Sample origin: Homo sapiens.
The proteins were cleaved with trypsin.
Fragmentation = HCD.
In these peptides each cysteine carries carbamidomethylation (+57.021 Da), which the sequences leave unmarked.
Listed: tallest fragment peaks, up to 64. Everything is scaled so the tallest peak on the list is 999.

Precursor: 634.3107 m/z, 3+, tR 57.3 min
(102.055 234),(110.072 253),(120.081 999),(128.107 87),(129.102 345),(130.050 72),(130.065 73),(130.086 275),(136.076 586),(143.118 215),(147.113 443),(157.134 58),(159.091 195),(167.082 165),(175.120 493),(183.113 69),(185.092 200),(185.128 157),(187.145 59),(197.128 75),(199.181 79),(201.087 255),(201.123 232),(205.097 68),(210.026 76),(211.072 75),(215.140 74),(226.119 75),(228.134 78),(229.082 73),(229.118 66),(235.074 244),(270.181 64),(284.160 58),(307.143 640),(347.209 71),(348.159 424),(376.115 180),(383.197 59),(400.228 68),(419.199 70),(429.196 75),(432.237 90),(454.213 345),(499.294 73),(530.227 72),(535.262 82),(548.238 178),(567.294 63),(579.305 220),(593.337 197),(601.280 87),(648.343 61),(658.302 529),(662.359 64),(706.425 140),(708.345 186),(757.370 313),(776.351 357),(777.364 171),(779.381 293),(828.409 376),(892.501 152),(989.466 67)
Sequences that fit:
- M(ox)SIAELDPSIAVGFFCK, high
Chemical formula: C85H133N19O26S2; Mass error: -0.4 ppm; Share of listed intensity explained: 60%; Precursor neutral mass: 1899.910 Da
Matched peaks:
102.06	immonium E
120.08	immonium F
129.10	y1-18
130.09	y1-17
147.11	y1
157.13	internal-IA-28
167.08	internal-PS-18
183.11	internal-SI-18
185.09	internal-PS
185.13	internal-IA
201.09	internal-AE
201.12	internal-SI
205.10	internal-GF
228.13	internal-AVG
229.12	internal-LD
235.07	b2
284.16	b3-64
307.14	y2
348.16	b3
419.20	b4
429.20	internal-AELD
454.21	y3
530.23	b5-18
548.24	b5
601.28	y4
658.30	y5
757.37	y6
776.35	b7
828.41	y7